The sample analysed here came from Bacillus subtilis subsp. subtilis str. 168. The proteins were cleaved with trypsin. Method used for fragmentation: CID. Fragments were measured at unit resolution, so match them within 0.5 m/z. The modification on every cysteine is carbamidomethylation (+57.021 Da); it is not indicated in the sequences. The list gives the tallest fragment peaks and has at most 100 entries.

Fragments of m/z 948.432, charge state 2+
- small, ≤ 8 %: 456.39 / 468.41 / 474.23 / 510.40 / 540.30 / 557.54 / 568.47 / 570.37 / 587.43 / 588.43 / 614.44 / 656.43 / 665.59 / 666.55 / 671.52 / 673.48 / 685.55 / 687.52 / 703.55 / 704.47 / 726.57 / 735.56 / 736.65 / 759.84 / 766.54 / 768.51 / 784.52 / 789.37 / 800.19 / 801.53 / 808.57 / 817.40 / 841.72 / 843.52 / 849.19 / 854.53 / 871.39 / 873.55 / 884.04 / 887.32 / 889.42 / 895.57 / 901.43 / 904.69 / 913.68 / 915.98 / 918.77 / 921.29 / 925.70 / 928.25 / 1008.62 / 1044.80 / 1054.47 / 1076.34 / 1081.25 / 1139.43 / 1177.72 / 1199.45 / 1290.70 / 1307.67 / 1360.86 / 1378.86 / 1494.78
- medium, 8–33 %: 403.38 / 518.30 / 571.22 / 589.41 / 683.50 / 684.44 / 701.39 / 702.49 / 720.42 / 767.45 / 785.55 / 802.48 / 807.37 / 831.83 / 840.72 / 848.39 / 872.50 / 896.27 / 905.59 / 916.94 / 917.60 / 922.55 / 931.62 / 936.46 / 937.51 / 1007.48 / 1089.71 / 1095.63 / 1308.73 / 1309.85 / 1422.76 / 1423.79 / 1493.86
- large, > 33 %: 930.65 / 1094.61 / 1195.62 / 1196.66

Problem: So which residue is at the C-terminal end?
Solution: It is lysine (K).

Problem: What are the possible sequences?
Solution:
#1 SESGLNITSAESMADGAQK	very strong, 99%

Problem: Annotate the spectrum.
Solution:
y4 403.38
y5 518.30
y6 589.41
y7 720.42
y8 807.37
y9 936.46
y10 1007.48
y11 1094.61
y12 1195.62
y13 1308.73
y14 1422.76
y17++ 840.72
b5 474.23
b6 588.43
b7 701.39
b8 802.48
b9 889.42
b11 1089.71
b13 1307.67
b14 1378.86
b15 1493.86
b5-H2O 456.39
b6-H2O 570.37
b7-H2O 683.50
b8-H2O 784.52
b8-NH3 785.55
b9-NH3 872.50
a7 673.48
b9-NH3 isotope 873.55
y9 isotope 937.51
y10 isotope 1008.62
y11 isotope 1095.63
y12 isotope 1196.66
y13 isotope 1309.85
y14 isotope 1423.79
b15 isotope 1494.78

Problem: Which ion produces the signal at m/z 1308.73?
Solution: Assignment for m/z 1308.73: y13, i.e. the last 13 residues (ITSAESMADGAQK), charge 1+.

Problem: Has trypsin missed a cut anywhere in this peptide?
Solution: None were missed.

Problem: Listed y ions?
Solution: y4, y5, y6, y7, y8, y9, y10, y11, y12, y13, y14 and y17.